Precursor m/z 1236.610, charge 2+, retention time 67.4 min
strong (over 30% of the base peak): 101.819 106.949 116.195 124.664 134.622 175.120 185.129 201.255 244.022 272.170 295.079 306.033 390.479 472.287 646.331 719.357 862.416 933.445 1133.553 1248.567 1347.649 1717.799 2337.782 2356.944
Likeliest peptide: AIVAGDEVIQEVDTVASEC[Propionamide]PSLR (prob. 40%) / none of these (prob. 60%)
Observed mass: 2471.205 Da
Fragment ions: y1 175.120; y4 472.287; y5 646.331; y7 862.416; y8 933.445; y10 1133.553; y11 1248.567; y12 1347.649; b2 185.129

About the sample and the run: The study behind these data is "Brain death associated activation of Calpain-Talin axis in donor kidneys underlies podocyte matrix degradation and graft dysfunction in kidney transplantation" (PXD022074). Sampled organism(s): Homo sapiens. The sample: run type: fraction series; material: kidney cortex biopsy, pooled; fraction: gel slice 13. Digestion enzyme: trypsin. Recorded on Q Exactive HF.